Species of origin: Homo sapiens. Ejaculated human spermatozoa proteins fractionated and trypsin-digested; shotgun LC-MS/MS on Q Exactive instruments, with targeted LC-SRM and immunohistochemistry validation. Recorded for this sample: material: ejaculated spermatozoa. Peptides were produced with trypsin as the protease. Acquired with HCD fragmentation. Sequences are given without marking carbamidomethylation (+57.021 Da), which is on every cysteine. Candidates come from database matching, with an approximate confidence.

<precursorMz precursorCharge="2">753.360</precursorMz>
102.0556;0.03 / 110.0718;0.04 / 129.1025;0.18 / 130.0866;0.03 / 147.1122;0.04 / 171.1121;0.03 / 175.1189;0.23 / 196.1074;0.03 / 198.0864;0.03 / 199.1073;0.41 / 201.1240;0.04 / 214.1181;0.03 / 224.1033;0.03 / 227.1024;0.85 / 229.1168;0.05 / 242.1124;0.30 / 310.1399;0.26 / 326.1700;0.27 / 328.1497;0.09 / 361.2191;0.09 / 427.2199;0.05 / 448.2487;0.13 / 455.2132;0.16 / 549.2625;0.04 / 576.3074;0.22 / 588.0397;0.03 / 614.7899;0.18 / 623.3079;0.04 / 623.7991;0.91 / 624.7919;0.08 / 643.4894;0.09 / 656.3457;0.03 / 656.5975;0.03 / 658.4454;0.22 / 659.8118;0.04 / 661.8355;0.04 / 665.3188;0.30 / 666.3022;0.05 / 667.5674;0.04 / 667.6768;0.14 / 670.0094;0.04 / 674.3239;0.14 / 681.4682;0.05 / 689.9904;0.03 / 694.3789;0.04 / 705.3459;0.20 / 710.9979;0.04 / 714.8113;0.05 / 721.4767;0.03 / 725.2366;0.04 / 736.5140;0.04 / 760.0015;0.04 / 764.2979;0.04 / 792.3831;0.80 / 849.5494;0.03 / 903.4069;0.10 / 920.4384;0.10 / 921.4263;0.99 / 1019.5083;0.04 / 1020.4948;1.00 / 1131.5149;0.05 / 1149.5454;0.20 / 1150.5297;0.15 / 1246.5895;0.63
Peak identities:
y1 175.1189
y3 361.2191
y4 448.2487
y5 576.3074
y6 705.3459
y7 792.3831
y8 921.4263
y9 1020.4948
y10 1149.5454
y11 1246.5895
y11++ 623.7991
y12++ 674.3239
y11-H2O++ 614.7899
y12-H2O++ 665.3188
b3-H2O 242.1124
internal-TP-CO 171.1121
internal-TP 199.1073
internal-EV-CO 201.1240
internal-PE 227.1024
internal-EV 229.1168
internal-TPE-H2O 310.1399
internal-PEV 326.1700
internal-TPE 328.1497
internal-TPEV 427.2199
internal-PEVQ(+0.98) 455.2132
imm. E 102.0556
Candidate: ASTPEVQ(+0.98)SEQSSVR (prob. 99%)
Monoisotopic mass: 1504.7005 Da; Intensity explained: 79%; Protein's organism: Homo sapiens; Measured neutral mass: 1504.705 Da; Stretches of unproven order: A1-S2, S12-V13